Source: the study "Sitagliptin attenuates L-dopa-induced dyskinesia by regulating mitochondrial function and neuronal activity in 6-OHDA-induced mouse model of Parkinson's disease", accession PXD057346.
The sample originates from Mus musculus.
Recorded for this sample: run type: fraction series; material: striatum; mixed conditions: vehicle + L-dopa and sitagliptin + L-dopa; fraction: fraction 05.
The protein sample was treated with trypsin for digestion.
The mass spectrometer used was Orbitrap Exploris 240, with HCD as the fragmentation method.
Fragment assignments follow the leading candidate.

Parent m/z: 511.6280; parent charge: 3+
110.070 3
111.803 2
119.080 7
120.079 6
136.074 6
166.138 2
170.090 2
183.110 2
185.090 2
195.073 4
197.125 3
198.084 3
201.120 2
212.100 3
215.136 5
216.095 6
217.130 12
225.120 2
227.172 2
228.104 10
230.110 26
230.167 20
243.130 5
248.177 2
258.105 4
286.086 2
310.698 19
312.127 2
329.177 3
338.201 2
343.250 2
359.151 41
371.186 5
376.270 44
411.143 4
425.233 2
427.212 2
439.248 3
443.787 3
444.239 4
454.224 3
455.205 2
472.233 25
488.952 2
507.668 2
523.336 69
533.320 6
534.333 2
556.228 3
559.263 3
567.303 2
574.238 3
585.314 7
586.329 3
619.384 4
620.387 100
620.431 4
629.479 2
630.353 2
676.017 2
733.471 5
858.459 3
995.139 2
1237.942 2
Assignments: 620.387 [y3]; 523.336 [y2]; 376.270 [y1]; 359.151 [b3]; 230.110 [b2]; 472.233 [b4]; 230.167 [intact tag]; 310.698 [y3^2+]; 585.314 [b5]; 120.079 [immonium F]; 216.095 [internal-SQ]; 215.136 [internal-EI-28]; 733.471 [y4]; 243.130 [internal-EI]; 371.186 [internal-QEI]; 444.239 [a4]; 258.105 [internal-QE]; 212.100 [b2-18]; 329.177 [internal-LSQ]; 198.084 [internal-SQ-18]; 454.224 [b4-18]; 183.110 [internal-LS-18]; 225.120 [internal-EI-18]; 567.303 [b5-18]; 455.205 [b4-17]; 201.120 [internal-LS]; 227.172 [internal-IL]
Proposed peptides: {"TQEILSQLPFK(+229.16)": "almost certain, 99%"}
Chemical formula: C68[13C]4H118N15[15N]O20
Precursor mass error: -12.5 ppm
Share of listed intensity explained: 77%
Backbone bonds with an ion: 8 of 10
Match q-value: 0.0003
Neutral mass: 1531.862 Da